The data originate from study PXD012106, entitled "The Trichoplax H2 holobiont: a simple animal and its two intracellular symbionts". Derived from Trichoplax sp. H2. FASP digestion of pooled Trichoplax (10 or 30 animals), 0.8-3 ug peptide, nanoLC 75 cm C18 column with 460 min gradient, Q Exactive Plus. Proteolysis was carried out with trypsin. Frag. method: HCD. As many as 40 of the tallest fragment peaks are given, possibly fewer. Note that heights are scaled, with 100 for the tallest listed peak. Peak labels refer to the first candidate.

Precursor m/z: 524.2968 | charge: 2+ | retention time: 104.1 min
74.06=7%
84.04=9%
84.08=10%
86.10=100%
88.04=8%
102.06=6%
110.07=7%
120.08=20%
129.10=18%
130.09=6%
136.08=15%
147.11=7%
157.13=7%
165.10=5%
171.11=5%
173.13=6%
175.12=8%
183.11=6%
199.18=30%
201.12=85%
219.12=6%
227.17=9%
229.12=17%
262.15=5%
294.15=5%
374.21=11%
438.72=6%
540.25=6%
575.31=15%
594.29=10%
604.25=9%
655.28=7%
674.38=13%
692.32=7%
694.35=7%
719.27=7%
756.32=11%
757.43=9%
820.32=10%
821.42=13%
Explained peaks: 147.11: y1 +K; 575.31: y7; 674.38: y8 +V; 821.42: y9 +M(+15.99); 227.17: b2 +II; 374.21: b3 +M(+15.99); 129.10: y1-H2O; 130.09: y1-NH3; 199.18: a2; 74.06: imm(T); 84.08: imm(K-NH3); 86.10: imm(L/I)
Assignment: IIM(+15.99)VGTGGVGK (highly likely)
Mods: oxidation on M3
Molecular formula: C45H82N12O14S
Error: -0.4 ppm
Observed mass: 1046.579 Da
Residues the ladder does not order: G5-G10